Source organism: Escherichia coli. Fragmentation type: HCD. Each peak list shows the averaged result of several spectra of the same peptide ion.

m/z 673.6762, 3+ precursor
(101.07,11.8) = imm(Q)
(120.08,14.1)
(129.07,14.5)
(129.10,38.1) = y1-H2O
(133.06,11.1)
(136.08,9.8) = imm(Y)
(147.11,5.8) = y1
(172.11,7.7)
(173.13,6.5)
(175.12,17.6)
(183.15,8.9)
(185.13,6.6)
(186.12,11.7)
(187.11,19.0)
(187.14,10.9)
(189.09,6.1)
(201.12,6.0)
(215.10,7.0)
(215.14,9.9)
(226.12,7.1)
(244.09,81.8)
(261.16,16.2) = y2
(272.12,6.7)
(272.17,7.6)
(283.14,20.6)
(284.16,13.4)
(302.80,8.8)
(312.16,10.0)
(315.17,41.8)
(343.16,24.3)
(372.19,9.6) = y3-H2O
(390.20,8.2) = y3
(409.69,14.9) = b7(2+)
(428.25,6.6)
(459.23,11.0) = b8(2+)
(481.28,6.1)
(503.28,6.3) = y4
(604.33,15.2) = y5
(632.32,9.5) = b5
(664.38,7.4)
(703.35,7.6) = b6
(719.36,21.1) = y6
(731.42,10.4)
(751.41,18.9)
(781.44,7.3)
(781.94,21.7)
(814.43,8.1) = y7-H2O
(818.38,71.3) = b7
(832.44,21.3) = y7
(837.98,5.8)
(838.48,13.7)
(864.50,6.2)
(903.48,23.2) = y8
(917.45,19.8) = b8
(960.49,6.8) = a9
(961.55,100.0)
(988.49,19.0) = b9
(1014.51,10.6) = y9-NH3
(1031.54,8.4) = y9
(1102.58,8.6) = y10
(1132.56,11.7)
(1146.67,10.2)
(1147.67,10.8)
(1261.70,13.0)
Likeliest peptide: YRSPQADVAQALDTLENK
Certainty: 0.99
Modified residues: none | Bonds covered: 13 of 17 | Stretches of unproven order: Y1-Q5